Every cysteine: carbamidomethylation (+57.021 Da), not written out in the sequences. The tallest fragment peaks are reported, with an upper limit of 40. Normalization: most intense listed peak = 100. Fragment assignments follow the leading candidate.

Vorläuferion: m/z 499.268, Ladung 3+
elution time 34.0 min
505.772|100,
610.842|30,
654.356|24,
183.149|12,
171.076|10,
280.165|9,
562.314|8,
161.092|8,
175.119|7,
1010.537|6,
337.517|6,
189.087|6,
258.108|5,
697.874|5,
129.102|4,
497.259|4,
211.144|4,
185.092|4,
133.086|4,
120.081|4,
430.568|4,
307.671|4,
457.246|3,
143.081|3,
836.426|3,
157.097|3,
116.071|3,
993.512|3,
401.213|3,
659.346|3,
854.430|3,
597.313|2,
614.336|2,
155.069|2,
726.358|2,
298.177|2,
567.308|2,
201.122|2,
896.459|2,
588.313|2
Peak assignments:
* 175.119 = y1
* 401.213 = y3
* 614.336 = y5
* 307.671 = y5^2+
* 457.246 = y8^2+
* 1010.537 = y9
* 505.772 = y9^2+
* 562.314 = y10^2+
* 610.842 = y11^2+
* 654.356 = y12^2+
* 697.874 = y13^2+
* 189.087 = b2
* 597.313 = y5-17
* 726.358 = y6-17
* 896.459 = y8-17
* 993.512 = y9-17
* 497.259 = y9-17^2+
* 171.076 = b2-18
* 258.108 = b3-18
* 161.092 = a2
* 157.097 = int(SP-28)
* 183.149 = int(PI-28)
* 185.092 = int(SP)
* 211.144 = int(PI)
* 280.165 = int(SPI-18)
* 298.177 = int(SPI)
Potential peptides:
  TSSPIPGLEGRPER, 99%
Modified residues: none
Chemical formula: C63H106N20O22
Monoisotopic mass: 1494.7791 Da
Intensity explained: 86%
Bonds covered: 9 of 13

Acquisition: Taxonomy: Homo sapiens. Method used for fragmentation: HCD.